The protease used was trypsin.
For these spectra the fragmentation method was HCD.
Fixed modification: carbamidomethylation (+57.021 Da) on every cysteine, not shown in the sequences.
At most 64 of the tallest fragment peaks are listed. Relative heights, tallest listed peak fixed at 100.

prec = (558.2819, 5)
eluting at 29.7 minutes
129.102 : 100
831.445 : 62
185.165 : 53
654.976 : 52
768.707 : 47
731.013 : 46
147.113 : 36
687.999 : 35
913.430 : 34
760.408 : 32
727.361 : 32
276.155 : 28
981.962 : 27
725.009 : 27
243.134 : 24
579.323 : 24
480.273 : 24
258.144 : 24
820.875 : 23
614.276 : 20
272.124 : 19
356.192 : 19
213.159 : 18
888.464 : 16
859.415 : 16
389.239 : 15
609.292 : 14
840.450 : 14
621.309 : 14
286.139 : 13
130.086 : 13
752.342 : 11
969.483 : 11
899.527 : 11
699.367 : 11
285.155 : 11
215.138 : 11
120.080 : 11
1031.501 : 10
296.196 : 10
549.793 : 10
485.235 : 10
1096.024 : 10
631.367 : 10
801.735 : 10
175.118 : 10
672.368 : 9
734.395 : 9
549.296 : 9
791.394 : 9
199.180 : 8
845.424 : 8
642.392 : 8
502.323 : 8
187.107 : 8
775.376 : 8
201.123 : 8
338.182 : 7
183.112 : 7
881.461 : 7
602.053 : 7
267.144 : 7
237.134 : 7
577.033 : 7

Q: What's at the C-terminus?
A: Arginine (R)

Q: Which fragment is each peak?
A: 175.118 -> y(1) +R; 579.323 -> y(5); 845.424 -> y(7) +EH; 752.342 -> y(12)^2; 820.875 -> y(13)^2 +H; 913.430 -> y(15)^2 +GK; 609.292 -> y(15)^3; 981.962 -> y(16)^2 +H; 654.976 -> y(16)^3; 1031.501 -> y(17)^2 +V; 687.999 -> y(17)^3; 1096.024 -> y(18)^2 +E; 731.013 -> y(18)^3; 768.707 -> y(19)^3 +I; 801.735 -> y(20)^3 +V; 213.159 -> b(2) +VL; 185.165 -> a(2); 272.124 -> GDV internal; 286.139 -> LGD internal; 120.080 -> Imm-F

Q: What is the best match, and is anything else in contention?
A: VLGDVIEVHGKHEERQ(deam)DEHGFISR (confidence 99%)